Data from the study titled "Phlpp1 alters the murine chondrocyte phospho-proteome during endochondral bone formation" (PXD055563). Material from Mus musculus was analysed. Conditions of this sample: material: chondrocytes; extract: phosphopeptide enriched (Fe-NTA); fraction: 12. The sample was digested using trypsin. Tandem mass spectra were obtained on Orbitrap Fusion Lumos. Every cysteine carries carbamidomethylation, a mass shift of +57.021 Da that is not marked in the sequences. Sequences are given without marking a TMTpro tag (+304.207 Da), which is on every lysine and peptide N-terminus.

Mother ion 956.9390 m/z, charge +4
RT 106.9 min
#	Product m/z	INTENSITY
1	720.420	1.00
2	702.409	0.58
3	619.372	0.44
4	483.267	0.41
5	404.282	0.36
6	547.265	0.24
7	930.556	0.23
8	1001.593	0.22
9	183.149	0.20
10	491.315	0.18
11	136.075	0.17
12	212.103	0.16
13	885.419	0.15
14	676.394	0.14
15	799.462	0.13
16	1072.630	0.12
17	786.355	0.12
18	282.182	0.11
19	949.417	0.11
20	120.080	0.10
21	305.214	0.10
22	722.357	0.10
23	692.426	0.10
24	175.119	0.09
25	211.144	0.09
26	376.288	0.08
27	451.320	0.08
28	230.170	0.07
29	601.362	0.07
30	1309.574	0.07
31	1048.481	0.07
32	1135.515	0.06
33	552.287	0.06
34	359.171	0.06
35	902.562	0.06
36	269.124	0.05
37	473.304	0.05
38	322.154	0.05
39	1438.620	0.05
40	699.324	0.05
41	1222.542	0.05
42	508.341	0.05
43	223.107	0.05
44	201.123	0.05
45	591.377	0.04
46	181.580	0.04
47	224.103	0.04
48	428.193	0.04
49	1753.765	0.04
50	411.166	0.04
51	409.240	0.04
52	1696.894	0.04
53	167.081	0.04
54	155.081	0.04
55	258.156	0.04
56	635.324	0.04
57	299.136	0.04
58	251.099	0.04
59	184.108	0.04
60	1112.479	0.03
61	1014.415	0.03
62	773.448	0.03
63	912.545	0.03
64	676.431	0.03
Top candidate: VSQTPIAAGTGPNFSLSDLESSSYYSM(+15.99)S(+79.97)PGAM(+15.99)R (confidence 0.40); else VSQTPIAAGTGPNFSLSDLESSSY(+79.97)YSM(+15.99)SPGAM(+15.99)R (confidence 0.15); else VSQTPIAAGTGPNFSLSDLESSSYYS(+79.97)M(+15.99)SPGAM(+15.99)R (confidence 0.10); else VSQTPIAAGTGPNFSLSDLESSSYY(+79.97)SM(+15.99)SPGAM(+15.99)R (confidence 0.05)
Identified fragments, assuming the first:
- 120.080: imm. F
- 136.075: imm. Y
- 155.081: internal-GP
- 175.119: y1+
- 183.149: internal-PI-CO
- 184.108: internal-PN-CO
- 201.123: internal-SL
- 211.144: internal-PI
- 212.103: internal-PN
- 258.156: y2-CH4SO+
- 269.124: internal-GPN
- 282.182: internal-PIA
- 305.214: cleaved tag
- 322.154: y2+
- 359.171: internal-PNF
- 376.288: a1+
- 404.282: b1+
- 473.304: b2-H2O+
- 483.267: y5-CH4SO+
- 491.315: b2+
- 547.265: y5+
- 591.377: a3+
- 601.362: b3-H2O+
- 619.372: b3+
- 692.426: a4+
- 702.409: b4-H2O+
- 720.420: b4+
- 799.462: b5-H2O+
- 902.562: a6+
- 912.545: b6-H2O+
- 930.556: b6+
- 1001.593: b7+
- 1072.630: b8+